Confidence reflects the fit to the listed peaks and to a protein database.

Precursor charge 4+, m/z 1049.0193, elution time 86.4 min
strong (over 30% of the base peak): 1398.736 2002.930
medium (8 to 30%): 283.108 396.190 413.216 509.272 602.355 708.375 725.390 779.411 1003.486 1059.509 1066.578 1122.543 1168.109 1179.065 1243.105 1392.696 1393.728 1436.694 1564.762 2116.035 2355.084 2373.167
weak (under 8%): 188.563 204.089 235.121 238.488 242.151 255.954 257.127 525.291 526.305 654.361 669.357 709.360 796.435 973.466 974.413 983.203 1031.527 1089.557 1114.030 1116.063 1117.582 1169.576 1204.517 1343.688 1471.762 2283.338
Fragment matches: 235.121 (int PH), 242.151 (int LQ), 257.127 (int QQ), 283.108 (b2-NH3), 396.190 (b3-NH3), 413.216 (b3), 509.272 (y9²⁺), 526.305 (b4), 654.361 (b5), 708.375 (b6-NH3), 725.390 (b6), 779.411 (b7-NH3), 796.435 (b7), 973.466 (y17²⁺), 1066.578 (b10), 1114.030 (y20-NH3²⁺), 1122.543 (y20²⁺), 1243.105 (y22²⁺), 1392.696 (y25²⁺), 1398.736 (y12), 2002.930 (y18), 2116.035 (y19), 2355.084 (y21-NH3)
Potential peptides:
* (+57.02)-QNLLQAAGNVGQASGELLQQIGESDTDPHFQDALMQLAK (confidence 30%)
Observed mass: 4192.048 Da

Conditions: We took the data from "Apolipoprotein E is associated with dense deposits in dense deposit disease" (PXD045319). Sample origin: Homo sapiens. The study compares the glomerular proteome of two forms of C3 glomerulopathy, dense deposit disease and C3 glomerulonephritis, to explain why deposits appear dense only in dense deposit disease. Glomeruli were laser-microdissected from kidney biopsies of patient cases and controls and analysed by label-free LC-MS/MS. Sample conditions: material: laser-microdissected glomeruli (FFPE kidney biopsy); clinical group: C3 glomerulonephritis. The proteins underwent trypsin digestion.